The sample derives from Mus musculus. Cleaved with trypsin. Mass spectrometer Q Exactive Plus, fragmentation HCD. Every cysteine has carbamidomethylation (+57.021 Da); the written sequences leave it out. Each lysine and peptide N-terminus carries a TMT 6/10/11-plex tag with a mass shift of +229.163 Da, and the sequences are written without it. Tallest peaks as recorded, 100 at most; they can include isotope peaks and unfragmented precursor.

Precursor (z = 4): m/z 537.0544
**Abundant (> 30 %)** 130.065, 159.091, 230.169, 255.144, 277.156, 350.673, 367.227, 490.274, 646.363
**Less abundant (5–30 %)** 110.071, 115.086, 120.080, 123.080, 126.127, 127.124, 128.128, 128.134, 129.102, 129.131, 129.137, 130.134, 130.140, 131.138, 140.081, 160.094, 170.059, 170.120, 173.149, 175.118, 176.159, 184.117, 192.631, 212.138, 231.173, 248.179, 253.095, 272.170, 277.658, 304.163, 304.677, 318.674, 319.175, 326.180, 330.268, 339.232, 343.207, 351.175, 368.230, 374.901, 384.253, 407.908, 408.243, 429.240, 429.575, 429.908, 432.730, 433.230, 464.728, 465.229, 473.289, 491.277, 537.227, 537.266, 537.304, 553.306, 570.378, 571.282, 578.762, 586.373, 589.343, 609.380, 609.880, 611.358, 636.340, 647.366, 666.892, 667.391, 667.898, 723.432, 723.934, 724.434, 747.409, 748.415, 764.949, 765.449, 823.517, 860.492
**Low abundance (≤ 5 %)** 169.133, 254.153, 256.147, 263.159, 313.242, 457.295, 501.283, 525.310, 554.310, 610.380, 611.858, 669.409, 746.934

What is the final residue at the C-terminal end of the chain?
Arginine [R].

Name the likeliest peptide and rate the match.
HWM(+15.99)LDKLTGVFAPR
Match confidence: 0.99

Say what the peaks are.
* 110.071 = H immonium
* 120.080 = F immonium
* 126.127 = tag reporter
* 127.124 = tag reporter
* 128.128 = tag reporter
* 128.134 = tag reporter
* 129.131 = tag reporter
* 129.137 = tag reporter
* 130.134 = tag reporter
* 130.140 = tag reporter
* 131.138 = tag reporter
* 159.091 = W immonium
* 160.094 = W immonium 13C
* 175.118 = y1
* 184.117 = b1^2
* 230.169 = tag ion
* 231.173 = tag ion 13C
* 255.144 = y2-NH3
* 256.147 = y2-NH3 13C
* 272.170 = y2
* 277.156 = b2^2
* 277.658 = b2^2 13C
* 304.163 = int GVF
* 326.180 = y3-NH3
* 339.232 = a1
* 343.207 = y3
* 350.673 = b3^2
* 351.175 = b3^2 13C
* 367.227 = b1
* 368.230 = b1 13C
* 429.240 = b6^3
* 429.575 = b6^3 13C
* 429.908 = b6^3 13C2
* 464.728 = b5^2
* 465.229 = b5^2 13C
* 473.289 = int DK
* 490.274 = y4
* 491.277 = y4 13C
* 525.310 = a2
* 553.306 = b2
* 554.310 = b2 13C
* 586.373 = int LDK
* 589.343 = y5
* 609.380 = y9^2
* 609.880 = y9^2 13C
* 610.380 = y9^2 13C2
* 636.340 = b3-CH4SO
* 646.363 = y6
* 647.366 = y6 13C
* 666.892 = y10^2
* 667.391 = y10^2 13C
* 667.898 = y10^2 13C2
* 723.432 = y11^2
* 723.934 = y11^2 13C
* 724.434 = y11^2 13C2
* 747.409 = y7
* 748.415 = y7 13C
* 860.492 = y8

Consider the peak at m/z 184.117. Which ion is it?
That peak, m/z 184.117, is b1^2: the first residue (H), charge 2+.

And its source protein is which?
Small ribosomal subunit protein eS4 (Rps4x, P62702), residues 17 to 30; it is shared, with other genes numbering 1.